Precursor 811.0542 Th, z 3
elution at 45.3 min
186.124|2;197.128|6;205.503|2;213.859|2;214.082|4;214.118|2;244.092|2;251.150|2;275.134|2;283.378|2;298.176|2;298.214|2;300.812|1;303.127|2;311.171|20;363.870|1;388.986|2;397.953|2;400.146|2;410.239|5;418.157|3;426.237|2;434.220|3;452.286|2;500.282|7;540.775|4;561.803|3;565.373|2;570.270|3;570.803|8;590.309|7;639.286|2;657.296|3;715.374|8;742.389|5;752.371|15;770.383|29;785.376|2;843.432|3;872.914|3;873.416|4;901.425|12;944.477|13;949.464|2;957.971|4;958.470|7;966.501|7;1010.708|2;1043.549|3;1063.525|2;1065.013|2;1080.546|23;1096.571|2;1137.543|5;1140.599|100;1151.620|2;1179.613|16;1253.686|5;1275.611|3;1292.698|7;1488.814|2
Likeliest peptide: SSGADVLGPIEMHSVEDVVMSGSK (fairly confident, 90%)
Molecular formula: C101H167N27O38S2
Monoisotopic mass: 2430.1407 Da
Mass error: +0.0 ppm
Backbone bonds with an ion: 6 of 23
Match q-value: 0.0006
Organism: Chaetomium thermophilum
Precursor neutral mass: 2430.141 Da
What each peak is:
214.082	b3-H2O
275.134	a4
303.127	b4
400.146	b5-H2O
418.157	b5
872.914	y16^2
873.416	y16^2 13C
901.425	y17^2
957.971	y18^2
958.470	y18^2 13C
1065.013	y20^2
1137.543	y11
Probable co-eluting peptide: HLGFDSIPVNVIPVTQSQPVER, 3+, precursor 811.44. Ions: b2 251.150, y4 500.282, b5 570.270, b6 657.296, y6 715.374, b7 770.383, y7 843.432, y8 944.477, b9 966.501, y9 1043.549, b10 1080.546, y10 1140.599, b11 1179.613, y11 1253.686, b12 1292.698, b14 1488.814

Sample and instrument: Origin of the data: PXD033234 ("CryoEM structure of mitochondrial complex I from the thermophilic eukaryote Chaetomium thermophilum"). Species sampled: Thermochaetoides thermophila. Experimental condition: material: purified mitochondrial complex I. The proteins underwent trypsin digestion. Measured on Orbitrap Fusion Lumos (HCD).